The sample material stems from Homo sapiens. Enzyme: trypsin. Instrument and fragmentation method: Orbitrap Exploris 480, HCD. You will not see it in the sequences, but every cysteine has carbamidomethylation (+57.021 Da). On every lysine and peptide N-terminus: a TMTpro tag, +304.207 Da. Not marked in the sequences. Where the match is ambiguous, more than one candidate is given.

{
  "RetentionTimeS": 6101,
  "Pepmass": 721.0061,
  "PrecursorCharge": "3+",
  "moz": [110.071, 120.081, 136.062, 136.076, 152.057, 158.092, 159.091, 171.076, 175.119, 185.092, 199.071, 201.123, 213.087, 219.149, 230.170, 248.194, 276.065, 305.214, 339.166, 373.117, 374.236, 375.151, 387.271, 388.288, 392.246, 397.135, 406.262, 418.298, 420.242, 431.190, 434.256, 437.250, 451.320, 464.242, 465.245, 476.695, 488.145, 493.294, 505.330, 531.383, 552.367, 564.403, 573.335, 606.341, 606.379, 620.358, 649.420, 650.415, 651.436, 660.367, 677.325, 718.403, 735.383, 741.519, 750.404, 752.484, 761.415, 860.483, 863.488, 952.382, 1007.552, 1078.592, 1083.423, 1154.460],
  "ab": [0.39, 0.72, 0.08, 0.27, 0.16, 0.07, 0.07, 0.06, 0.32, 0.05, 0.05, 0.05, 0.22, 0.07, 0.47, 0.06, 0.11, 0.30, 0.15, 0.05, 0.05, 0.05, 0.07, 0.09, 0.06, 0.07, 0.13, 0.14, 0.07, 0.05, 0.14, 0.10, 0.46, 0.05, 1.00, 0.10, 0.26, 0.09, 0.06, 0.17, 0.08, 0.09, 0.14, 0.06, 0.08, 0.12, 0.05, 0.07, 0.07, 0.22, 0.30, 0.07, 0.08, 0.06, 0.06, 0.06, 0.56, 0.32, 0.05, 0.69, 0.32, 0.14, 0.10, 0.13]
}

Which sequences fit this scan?
CPDCDMAFVTSGELVR
Assignment confidence: 0.99

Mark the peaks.
120.081 -> F immonium, 158.092 -> y1-NH3, 175.119 -> y1, 185.092 -> int PD-CO, 201.123 -> int VT, 213.087 -> int PD, 276.065 -> int DC, 305.214 -> tag ion, 373.117 -> int PDC, 375.151 -> int TSGE, 387.271 -> y3, 437.250 -> a1, 465.245 -> b1, 488.145 -> int PDCD, 573.335 -> y5, 660.367 -> y6, 677.325 -> b3, 761.415 -> y7, 860.483 -> y8, 952.382 -> b5, 1007.552 -> y9, 1078.592 -> y10, 1083.423 -> b6, 1154.460 -> b7